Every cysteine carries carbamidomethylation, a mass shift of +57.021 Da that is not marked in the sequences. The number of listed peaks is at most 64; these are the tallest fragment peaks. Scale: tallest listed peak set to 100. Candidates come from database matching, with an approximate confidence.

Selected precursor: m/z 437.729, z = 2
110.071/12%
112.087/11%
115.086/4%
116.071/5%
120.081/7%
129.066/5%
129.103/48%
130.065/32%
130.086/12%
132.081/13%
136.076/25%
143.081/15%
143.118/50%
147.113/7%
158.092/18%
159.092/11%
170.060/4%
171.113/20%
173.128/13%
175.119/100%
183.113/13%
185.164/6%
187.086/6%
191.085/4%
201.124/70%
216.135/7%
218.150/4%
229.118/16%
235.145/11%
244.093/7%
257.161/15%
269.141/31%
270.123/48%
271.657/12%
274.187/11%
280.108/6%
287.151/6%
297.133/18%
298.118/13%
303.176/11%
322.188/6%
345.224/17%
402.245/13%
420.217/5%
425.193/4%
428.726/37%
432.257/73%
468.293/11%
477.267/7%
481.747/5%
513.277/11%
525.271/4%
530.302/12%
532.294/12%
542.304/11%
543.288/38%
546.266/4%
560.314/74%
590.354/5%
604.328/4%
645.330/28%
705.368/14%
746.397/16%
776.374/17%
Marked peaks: y1 (175.119), y2 (274.187), y3 (345.224), y4 (432.257), y5 (560.314), y6 (746.397), y1-NH3 (158.092), y2-NH3 (257.161), y5-H2O (542.304), y5-NH3 (543.288), y5-H2O^2 (271.657), b2-H2O (297.133), b2-NH3 (298.118), b3-H2O (425.193), a2 (287.151), precursor-H2O^2 (428.726), AV-CO internal (143.118), AV internal (171.113), imm(R-NH3) (112.087), imm(W) (159.092)
Putative IDs: {"QWQSAVR": "99%"}
Theoretical neutral mass: 873.4457 Da
Intensity explained: 48%
Protein: SPX domain-containing protein (A0A3Q7IPT1)
Protein's organism: Solanum lycopersicum
Order not shown by the fragments: none

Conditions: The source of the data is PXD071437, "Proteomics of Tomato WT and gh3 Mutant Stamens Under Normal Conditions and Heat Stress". Sample source (organism): Solanum lycopersicum. The sample: strain: Micro-Tom; material: stamens from 10 mm floral buds. Protease used: trypsin. MS instrument: Q Exactive.